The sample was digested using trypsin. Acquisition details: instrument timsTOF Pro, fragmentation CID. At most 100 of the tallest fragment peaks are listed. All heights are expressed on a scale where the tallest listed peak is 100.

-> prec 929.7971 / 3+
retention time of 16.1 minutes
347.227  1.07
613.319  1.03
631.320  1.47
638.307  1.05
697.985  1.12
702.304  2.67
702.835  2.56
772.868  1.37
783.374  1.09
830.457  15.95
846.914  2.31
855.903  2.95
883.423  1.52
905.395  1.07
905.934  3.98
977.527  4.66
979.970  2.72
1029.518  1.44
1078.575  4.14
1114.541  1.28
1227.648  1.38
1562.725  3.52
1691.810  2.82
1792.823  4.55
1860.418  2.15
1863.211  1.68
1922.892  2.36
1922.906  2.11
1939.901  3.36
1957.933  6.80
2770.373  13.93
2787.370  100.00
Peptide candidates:
* VKNAFGDGLSQSAEGTFTFPADVTTVK [fairly confident]
PTMs: none
Molecular formula: C124H191N31O42
Neutral mass: 2786.369 Da
Annotation: [(347.23, "y3"), (613.32, "y11²⁺"), (702.84, "b14²⁺"), (772.87, "b16-H2O²⁺"), (830.46, "y8"), (905.93, "b18²⁺"), (977.53, "y9"), (1078.58, "y10"), (1114.54, "y22²⁺"), (1562.73, "b16"), (1691.81, "b17-H2O"), (1792.82, "b18-H2O"), (1939.90, "b19-H2O"), (1957.93, "b19"), (2787.37, "precursor")]